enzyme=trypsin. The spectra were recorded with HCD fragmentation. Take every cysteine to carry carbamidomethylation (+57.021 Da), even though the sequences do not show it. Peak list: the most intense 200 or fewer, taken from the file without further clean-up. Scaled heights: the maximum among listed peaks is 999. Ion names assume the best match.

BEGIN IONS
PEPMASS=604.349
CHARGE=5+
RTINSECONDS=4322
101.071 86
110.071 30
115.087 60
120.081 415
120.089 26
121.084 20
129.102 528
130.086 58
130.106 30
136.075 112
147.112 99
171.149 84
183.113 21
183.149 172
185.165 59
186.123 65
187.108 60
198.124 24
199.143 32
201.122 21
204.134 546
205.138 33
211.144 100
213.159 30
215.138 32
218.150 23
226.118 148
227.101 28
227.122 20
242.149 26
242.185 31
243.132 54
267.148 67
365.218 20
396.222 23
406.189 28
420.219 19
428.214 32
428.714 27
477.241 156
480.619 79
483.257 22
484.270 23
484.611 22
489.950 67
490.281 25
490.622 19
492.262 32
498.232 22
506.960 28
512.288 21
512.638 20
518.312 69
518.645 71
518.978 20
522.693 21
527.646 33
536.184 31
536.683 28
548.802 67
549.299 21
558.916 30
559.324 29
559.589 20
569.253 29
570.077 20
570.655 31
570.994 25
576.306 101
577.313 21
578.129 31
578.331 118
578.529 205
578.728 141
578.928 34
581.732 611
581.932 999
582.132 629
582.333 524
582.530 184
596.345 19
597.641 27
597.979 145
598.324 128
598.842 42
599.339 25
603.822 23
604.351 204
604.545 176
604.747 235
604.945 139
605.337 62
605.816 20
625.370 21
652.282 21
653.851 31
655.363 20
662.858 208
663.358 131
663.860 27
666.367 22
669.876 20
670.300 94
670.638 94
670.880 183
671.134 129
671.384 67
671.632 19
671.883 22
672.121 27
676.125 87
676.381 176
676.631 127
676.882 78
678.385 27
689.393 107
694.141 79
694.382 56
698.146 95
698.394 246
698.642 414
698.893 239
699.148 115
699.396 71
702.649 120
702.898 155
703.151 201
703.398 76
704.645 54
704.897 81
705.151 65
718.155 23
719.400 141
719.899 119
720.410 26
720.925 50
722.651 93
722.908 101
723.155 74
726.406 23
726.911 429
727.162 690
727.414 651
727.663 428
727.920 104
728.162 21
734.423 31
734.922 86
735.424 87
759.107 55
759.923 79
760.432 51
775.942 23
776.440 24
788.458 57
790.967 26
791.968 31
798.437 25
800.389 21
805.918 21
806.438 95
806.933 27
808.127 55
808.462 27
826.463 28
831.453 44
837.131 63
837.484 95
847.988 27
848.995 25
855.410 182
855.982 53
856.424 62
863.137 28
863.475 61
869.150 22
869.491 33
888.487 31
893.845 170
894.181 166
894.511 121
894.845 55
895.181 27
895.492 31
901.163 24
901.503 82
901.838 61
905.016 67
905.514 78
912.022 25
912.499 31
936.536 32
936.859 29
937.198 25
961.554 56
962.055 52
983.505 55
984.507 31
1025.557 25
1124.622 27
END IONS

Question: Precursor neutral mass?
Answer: 3016.709 Da, calculated as (m/z − 1.00728) × 5.

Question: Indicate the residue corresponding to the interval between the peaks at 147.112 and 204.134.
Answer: For a gap of 57.022, the match is glycine (G), with residue mass 57.021.

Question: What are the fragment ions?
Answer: 147.112 y1; 204.134 y2; 406.189 y4; 569.253 y5; 670.300 y6; 855.410 y8; 428.214 y8^2; 983.505 y9; 492.262 y9^2; 548.802 y10^2; 662.858 y12^2; 719.400 y13^2; 775.942 y14^2; 735.424 y19^3; 759.107 y20^3; 808.127 y21^3; 837.131 y22^3; 893.845 y24^3; 936.536 y25^3; 581.732 y26^5; 211.144 b2; 396.222 b4; 596.345 b6; 734.423 b13^2; 489.950 b13^3; 790.967 b14^2; 527.646 b14^3; 912.022 b16^2; 961.554 b17^2; 129.102 y1-H2O; 130.086 y1-NH3; 186.123 y2-H2O; 187.108 y2-NH3; 652.282 y6-H2O; 483.257 y9-H2O^2; 653.851 y12-H2O^2; 831.453 y15-NH3^2; 895.492 y16-NH3^2; 578.331 b6-H2O; 183.149 a2; 604.351 precursor^5; 101.071 immonium Q; 120.081 immonium F; 136.075 immonium Y; 121.084 immonium F 13C; 130.106 y1-H2O 13C; 205.138 y2 13C; 428.714 y8^2 13C; 490.281 b13^3 13C; 549.299 y10^2 13C; 581.932 y26^5 13C; 582.132 y26^5 13C2; 582.333 y26^5 13C3; 663.358 y12^2 13C; 663.860 y12^2 13C2; 719.899 y13^2 13C; 776.440 y14^2 13C; 808.462 y21^3 13C; 894.181 y24^3 13C; 894.511 y24^3 13C2; 894.845 y24^3 13C3; 962.055 b17^2 13C; 984.507 y9 13C

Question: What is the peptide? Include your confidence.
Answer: {"LPQGLSFAKRLQQLIEVLKGKTYSDGK": "very high, 99%"}